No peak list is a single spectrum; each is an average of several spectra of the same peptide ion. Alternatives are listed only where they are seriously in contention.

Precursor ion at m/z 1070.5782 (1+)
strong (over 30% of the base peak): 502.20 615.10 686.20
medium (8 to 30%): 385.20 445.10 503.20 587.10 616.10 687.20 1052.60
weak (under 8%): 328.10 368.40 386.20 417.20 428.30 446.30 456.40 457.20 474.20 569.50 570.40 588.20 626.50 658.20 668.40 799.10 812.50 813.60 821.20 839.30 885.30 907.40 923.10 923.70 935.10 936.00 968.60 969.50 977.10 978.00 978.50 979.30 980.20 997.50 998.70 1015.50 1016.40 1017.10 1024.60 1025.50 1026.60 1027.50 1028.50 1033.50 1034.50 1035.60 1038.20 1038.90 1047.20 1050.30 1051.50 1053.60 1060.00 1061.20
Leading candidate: Q[Gln->pyro-Glu]FWGIALPR [98%]
Modifications: cyclisation to pyroglutamate on Q1
Matched intensity: 72%
Protein: Hexuronate transporter (exuT, P0AA78)
Protein positions: 228-236
Peak annotations:
ion	m/z
y3	385.20
y3+i	386.20
b3	445.10
b3+i	446.30
b4	502.20
b4+i	503.20
a5	587.10
b5	615.10
b5+i	616.10
b6	686.20
b6+i	687.20
precursor-H2O	1052.60

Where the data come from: organism=Escherichia coli. Fragmentation was done with CID. The fragment scans are low resolution (about ±0.5 m/z).